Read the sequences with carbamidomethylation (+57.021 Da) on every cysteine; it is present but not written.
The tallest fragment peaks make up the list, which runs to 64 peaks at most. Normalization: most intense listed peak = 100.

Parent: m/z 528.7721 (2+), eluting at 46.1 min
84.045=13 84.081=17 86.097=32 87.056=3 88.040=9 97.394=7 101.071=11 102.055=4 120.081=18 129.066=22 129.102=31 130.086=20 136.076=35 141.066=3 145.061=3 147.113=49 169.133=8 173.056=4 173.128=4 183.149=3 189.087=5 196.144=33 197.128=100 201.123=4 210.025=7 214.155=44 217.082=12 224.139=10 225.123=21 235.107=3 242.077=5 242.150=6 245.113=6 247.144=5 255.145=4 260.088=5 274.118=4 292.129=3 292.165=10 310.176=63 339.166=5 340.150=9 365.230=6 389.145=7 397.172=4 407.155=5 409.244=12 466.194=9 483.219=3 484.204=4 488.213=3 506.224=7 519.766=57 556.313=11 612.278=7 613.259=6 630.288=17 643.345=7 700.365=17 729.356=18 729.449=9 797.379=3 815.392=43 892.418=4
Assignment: QIDGSFVYK (99%)
Elemental formula: C49H73N11O15
Monoisotopic mass: 1055.5288 Da
Share of listed intensity explained: 70%
Bonds covered: 7 of 8
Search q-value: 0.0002
Protein match: Rab GDP dissociation inhibitor (PLOB_00019207, A0ABN8RGQ6)
Residues: 104-112
Observed mass: 1055.530 Da
Stretches of unproven order: Q1-I2
Matched peaks:
* 310.176 = y2+
* 519.766 = precursor-H2O++
* 147.113 = y1+
* 214.155 = a2+
* 815.392 = y7+
* 136.076 = immonium Y
* 86.097 = immonium L/I
* 129.102 = y1-H2O+
* 225.123 = b2-NH3+
* 130.086 = y1-NH3+
* 729.356 = b7-H2O+
* 120.081 = immonium F
* 700.365 = y6+
* 84.081 = immonium K-NH3
* 630.288 = b6-H2O+
* 84.045 = immonium Q-NH3
* 409.244 = y3+
* 556.313 = y4+
* 101.071 = a1+
* 224.139 = b2-H2O+
* 292.165 = y2-H2O+
* 88.040 = immonium D
* 340.150 = b3-NH3+
* 643.345 = y5+
* 242.150 = b2+
* 339.166 = b3-H2O+
* 260.088 = internal DGS
* 247.144 = internal FV
* 242.077 = internal DGS-H2O
* 407.155 = internal DGSF
* 173.056 = internal DG
* 274.118 = internal GSF-H2O
* 397.172 = b4-NH3+
* 892.418 = b8-H2O+
* 484.204 = b5-NH3+
* 292.129 = internal GSF
* 145.061 = internal GS
* 235.107 = internal SF
* 483.219 = b5-H2O+
* 797.379 = y7-H2O+

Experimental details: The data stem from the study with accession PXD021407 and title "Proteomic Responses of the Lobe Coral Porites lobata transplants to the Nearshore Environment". The biological source of the sample is Porites lobata. Coral host S9 fraction in 6 M urea, centrifuged to remove zooxanthellae; reduced, alkylated, trypsin-digested; nanoLC C18 (5-35% acetonitrile, 90 min) on Q Exactive, top-20 DDA, triplicate injections, QC every 5th injection. The sample: material: coral fragment; extract: host S9 post-mitochondrial protein fraction, tryptic digest. Digested with trypsin. Spectra were acquired by HCD fragmentation; the instrument was Q Exactive.